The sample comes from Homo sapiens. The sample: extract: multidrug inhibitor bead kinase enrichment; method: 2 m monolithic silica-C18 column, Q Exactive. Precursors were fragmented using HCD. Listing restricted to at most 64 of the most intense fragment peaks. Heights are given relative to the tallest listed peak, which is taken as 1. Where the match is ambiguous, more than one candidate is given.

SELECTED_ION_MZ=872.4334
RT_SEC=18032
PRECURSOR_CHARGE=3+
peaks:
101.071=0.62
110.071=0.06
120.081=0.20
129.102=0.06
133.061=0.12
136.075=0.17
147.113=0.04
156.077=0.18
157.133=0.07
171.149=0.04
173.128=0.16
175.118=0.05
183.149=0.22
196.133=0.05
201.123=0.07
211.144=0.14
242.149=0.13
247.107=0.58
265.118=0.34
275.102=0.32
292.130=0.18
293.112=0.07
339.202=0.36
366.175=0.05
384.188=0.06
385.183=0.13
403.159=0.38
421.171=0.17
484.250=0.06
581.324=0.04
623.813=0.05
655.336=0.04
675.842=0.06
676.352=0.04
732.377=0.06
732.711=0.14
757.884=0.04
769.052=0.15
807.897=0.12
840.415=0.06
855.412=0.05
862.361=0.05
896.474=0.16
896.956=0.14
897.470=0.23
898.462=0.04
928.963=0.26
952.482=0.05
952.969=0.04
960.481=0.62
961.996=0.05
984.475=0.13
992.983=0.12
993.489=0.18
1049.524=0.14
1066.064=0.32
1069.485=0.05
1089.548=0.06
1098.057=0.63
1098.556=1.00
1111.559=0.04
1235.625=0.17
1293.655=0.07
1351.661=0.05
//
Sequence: EYQPLQIETYGPHVPELEM[+15.9949]LGR (90%)
Formula: C117H179N29O37S; Calculated mass: 2614.2737 Da; Protein: CDK-activating kinase assembly factor MAT1 (MNAT1, P51948); Protein positions: 247-268; Neutral mass: 2614.278 Da; Stretches of unproven order: E1-Y2, I7-E8, T9-Y10, P12-V14, P15-G21
Assigned peaks:
1098.56  y_19 2+ iso1
1098.06  y_19 2+
101.07  imm(Q)
960.48  y_8
403.16  b_3-H2O
339.20  internal QPL
265.12  a_2
1066.06  y_19-CH4SO 2+
275.10  b_2-H2O
928.96  y_16 2+
993.49  y_17 2+ iso1
136.08  imm(Y)
421.17  b_3
896.47  y_8-CH4SO
1049.52  y_18 2+
896.96  y_16-CH4SO 2+
732.71  y_19 3+ iso1
992.98  y_17 2+
807.90  y_14 2+
293.11  b_2
1293.66  y_11
732.38  y_19 3+
1089.55  y_19-NH3 2+
675.84  y_12 2+
110.07  imm(H)
175.12  y_1
581.32  internal PLQIE